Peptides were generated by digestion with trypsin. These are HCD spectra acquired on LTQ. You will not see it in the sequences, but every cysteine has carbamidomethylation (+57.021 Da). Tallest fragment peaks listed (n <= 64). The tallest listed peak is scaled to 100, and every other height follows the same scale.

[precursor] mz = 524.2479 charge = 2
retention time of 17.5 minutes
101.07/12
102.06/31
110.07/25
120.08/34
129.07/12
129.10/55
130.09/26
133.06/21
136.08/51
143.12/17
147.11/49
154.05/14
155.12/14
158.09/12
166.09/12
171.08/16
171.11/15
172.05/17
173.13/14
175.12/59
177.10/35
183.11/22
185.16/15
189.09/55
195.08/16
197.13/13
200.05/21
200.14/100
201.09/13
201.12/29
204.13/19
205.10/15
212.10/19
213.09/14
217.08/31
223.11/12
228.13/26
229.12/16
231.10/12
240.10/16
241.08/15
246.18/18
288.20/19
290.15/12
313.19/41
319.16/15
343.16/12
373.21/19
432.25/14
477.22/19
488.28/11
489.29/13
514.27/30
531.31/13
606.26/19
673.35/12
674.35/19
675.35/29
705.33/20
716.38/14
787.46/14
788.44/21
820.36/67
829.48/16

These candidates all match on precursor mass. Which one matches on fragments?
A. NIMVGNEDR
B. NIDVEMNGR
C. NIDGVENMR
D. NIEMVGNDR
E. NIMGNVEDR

Option: B; peptide: NIDVEMNGR. Matching b and y ions: 4 for A, 7 for B, 5 for C, 4 for D and 4 for E.

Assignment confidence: 95%
Fragment ions:
102.06: imm(E)
158.09: y(1)-NH3
175.12: y(1)
200.14: a(2)
228.13: b(2)
343.16: b(3)
477.22: y(4)
606.26: y(5)
705.33: y(6)
820.36: y(7)